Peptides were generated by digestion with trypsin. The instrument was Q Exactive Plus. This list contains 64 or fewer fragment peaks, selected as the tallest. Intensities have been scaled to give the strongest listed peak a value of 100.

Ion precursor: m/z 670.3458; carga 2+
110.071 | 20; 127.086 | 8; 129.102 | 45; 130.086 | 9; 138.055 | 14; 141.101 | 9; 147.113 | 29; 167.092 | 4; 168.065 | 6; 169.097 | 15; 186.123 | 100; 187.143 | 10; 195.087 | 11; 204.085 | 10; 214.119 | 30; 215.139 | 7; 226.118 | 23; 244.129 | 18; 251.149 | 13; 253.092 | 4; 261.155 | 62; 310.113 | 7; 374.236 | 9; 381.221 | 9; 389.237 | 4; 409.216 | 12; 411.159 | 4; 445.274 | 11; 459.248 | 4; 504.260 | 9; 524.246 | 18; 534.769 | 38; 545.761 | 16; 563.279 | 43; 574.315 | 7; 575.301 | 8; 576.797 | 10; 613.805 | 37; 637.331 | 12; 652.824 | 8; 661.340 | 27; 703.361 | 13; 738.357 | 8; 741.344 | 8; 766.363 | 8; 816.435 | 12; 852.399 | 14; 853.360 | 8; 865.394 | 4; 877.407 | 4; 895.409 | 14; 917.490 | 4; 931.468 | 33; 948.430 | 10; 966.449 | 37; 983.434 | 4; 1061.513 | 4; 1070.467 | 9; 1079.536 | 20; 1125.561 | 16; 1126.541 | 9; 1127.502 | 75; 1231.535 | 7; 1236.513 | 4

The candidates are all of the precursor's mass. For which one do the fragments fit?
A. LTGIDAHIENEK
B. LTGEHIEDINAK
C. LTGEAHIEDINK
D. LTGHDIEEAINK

The answer is LTGHDIEEAINK, option D.

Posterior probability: 0.99
Peak assignments: y2+ 261.155, y1-H2O+ 129.102, y10++ 563.279, y9++ 534.769, y11++ 613.805, b9+ 966.449, y8+ 931.468, y1+ 147.113, prec-H2O++ 661.340, immonium H 110.071, b10+ 1079.536, b5+ 524.246, y2-NH3+ 244.129, y10+ 1125.561, b8+ 895.409, y6+ 703.361, b6+ 637.331, b4+ 409.216, y7+ 816.435, int(GH) 195.087, y4+ 445.274, a2+ 187.143, b9-H2O+ 948.430, y1-NH3+ 130.086, y3+ 374.236, a4+ 381.221, b7+ 766.363, b2+ 215.139, int(GHD) 310.113, y5+ 574.315, b10-H2O+ 1061.513, int(TGHD) 411.159, int(HD) 253.092, b8-H2O+ 877.407, int(GH-CO) 167.092